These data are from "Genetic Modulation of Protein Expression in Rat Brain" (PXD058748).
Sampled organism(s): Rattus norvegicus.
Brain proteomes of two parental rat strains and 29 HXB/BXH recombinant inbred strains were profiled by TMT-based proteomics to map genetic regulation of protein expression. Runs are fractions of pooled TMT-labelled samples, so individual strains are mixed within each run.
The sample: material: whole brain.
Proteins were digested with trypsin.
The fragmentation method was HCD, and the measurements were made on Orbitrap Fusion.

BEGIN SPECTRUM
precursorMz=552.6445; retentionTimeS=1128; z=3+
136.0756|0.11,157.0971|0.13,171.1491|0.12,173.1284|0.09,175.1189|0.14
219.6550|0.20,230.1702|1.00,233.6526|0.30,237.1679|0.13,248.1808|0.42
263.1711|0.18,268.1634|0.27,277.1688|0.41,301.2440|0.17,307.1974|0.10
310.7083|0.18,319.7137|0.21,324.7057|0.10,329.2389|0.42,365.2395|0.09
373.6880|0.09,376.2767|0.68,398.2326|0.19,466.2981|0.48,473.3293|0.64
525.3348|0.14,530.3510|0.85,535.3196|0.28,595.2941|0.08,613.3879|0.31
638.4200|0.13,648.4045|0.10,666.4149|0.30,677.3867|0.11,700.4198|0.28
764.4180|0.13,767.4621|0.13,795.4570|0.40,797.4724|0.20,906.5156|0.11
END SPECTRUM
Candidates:
* [+229.1629]-VHSLEPSM[+15.9949]GPK[+229.1629] (confidence 99%)
Formula: C67[13C]8H124N16[15N]2O21S
Intensity explained: 78%
Bond coverage: 10 of 10
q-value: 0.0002
Residues whose order the peaks leave open: none
What each peak is: 230.1702 (cleaved tag), 233.6526 (b2 2+), 237.1679 (y2 2+), 268.1634 (b3-H2O 2+), 277.1688 (b3 2+), 301.2440 (a1), 324.7057 (b4-H2O 2+), 329.2389 (b1), 376.2767 (y1), 398.2326 (b5 2+), 466.2981 (b2), 473.3293 (y2), 525.3348 (a3), 530.3510 (y3), 535.3196 (b3-H2O), 613.3879 (y4-CH4SO), 638.4200 (a4), 648.4045 (b4-H2O), 666.4149 (b4), 677.3867 (y4), 700.4198 (y5-CH4SO), 764.4180 (y5), 767.4621 (a5), 795.4570 (b5), 797.4724 (y6-CH4SO)